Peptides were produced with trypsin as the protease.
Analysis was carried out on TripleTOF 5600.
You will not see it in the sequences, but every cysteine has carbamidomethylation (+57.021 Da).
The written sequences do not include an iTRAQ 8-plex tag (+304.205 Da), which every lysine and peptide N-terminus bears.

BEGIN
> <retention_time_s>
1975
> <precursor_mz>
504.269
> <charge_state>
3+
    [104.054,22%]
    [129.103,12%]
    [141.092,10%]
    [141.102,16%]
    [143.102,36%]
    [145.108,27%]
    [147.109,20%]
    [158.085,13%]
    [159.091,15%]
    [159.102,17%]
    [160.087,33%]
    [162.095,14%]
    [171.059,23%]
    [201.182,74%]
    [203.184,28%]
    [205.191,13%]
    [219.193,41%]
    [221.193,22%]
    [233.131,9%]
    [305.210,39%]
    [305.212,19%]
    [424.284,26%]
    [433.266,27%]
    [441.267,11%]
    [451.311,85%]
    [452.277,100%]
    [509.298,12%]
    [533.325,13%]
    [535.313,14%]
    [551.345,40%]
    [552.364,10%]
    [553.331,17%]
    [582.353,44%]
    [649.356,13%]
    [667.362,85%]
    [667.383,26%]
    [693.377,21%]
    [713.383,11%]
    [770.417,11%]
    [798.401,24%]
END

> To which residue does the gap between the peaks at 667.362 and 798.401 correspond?
Difference 131.039, in line with methionine (M) (residue mass 131.040).

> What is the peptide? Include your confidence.
FTNMMMK
Probability correct: 0.99
Could also be: none close

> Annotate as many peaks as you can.
104.054 is imm M | 305.210 is cleaved tag | 424.284 is a_1+ | 451.311 is y_1+ | 452.277 is b_1+ | 535.313 is b_2-H2O+ | 553.331 is b_2+ | 582.353 is y_2+ | 649.356 is b_3-H2O+ | 667.362 is b_3+ | 713.383 is y_3+ | 798.401 is b_4+

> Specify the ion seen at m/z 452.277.
Ion: b_1+. m/z: 452.277. Corresponds to the first residue (F), charge 1+.

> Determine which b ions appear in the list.
b1, b2, b3 and b4.